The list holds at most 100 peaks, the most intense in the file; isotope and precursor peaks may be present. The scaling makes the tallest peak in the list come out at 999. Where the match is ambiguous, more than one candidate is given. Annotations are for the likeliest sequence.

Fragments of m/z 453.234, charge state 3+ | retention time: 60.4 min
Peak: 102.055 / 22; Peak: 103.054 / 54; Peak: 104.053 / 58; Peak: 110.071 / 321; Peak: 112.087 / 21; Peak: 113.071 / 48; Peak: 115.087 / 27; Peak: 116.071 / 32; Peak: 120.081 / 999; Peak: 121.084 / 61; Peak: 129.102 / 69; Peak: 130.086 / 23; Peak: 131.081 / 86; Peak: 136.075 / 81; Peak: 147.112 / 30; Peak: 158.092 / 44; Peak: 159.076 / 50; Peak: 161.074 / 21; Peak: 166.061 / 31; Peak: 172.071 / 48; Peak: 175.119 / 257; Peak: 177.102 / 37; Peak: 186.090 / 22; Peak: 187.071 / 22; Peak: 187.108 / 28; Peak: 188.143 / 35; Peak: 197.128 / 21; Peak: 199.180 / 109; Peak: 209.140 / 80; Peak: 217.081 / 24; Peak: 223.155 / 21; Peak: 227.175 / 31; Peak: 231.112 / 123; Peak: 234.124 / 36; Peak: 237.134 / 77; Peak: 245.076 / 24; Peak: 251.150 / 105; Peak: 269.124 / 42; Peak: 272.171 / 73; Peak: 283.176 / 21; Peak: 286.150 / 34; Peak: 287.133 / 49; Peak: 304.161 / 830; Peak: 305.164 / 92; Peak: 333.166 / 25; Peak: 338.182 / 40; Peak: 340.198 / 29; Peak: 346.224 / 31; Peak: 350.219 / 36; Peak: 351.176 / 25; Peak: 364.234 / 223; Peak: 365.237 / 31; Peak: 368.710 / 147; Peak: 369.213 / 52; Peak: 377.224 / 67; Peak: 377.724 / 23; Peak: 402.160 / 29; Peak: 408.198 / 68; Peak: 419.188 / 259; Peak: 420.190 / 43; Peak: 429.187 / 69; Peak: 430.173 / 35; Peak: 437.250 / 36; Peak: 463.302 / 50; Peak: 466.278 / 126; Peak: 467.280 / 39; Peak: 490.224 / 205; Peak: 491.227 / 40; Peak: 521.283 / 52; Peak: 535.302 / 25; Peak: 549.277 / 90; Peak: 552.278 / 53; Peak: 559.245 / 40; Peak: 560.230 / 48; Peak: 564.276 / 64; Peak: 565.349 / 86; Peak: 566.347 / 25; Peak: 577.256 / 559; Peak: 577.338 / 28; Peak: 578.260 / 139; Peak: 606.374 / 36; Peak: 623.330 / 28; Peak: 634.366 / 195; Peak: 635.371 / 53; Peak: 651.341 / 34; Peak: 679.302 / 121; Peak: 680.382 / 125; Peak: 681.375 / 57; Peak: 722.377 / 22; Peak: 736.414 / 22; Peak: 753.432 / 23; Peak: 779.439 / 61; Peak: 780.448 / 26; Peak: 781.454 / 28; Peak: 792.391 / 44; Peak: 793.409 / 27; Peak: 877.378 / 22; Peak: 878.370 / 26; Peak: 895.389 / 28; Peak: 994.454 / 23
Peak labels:
175.119: y1
304.161: y2
419.188: y3
490.224: y4
577.256: y5
895.389: y8
994.454: y9
227.175: b2
364.234: b3
463.302: b4
634.366: b6
158.092: y1-NH3
286.150: y2-H2O
287.133: y2-NH3
402.160: y3-NH3
559.245: y5-H2O
560.230: y5-NH3
877.378: y8-H2O
878.370: y8-NH3
346.224: b3-H2O
199.180: a2
606.374: a6
131.081: internal SA-CO
159.076: internal SA
172.071: internal NG
187.071: internal AD
209.140: internal HV-CO
217.081: internal DE-CO
223.155: internal LH-CO
237.134: internal HV
245.076: internal DE
251.150: internal LH
350.219: internal LHV
351.176: internal HVN
408.198: internal HVNG
102.055: Imm-E
110.071: Imm-H
112.087: Imm-R-NH3
120.081: Imm-F
121.084: Imm-F M+1
305.164: y2 M+1
365.237: b3 M+1
420.190: y3 M+1
491.227: y4 M+1
578.260: y5 M+1
635.371: b6 M+1
Putative IDs:
1. ILHVNGFSADER [99%]
Modified residues: none
Calculated monoisotopic mass: 1356.6786 Da
Share of listed intensity explained: 68%
Protein match: Guanine nucleotide-binding protein G(s) subunit alpha (MEDL_2526, A0A8S3PWI3)
Neutral mass: 1356.680 Da
Order not fixed by the main ion series: N5-G6

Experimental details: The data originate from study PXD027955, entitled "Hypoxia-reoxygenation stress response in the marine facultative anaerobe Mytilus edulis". The sample is from Mytilus edulis. Experimental condition: material: digestive gland mitochondria; extract: phosphoprotein enrichment; treatment: hypoxia-reoxygenation (10 min anoxia, 15 min reoxygenation). The digest was prepared with trypsin. Instrument of acquisition: Q Exactive.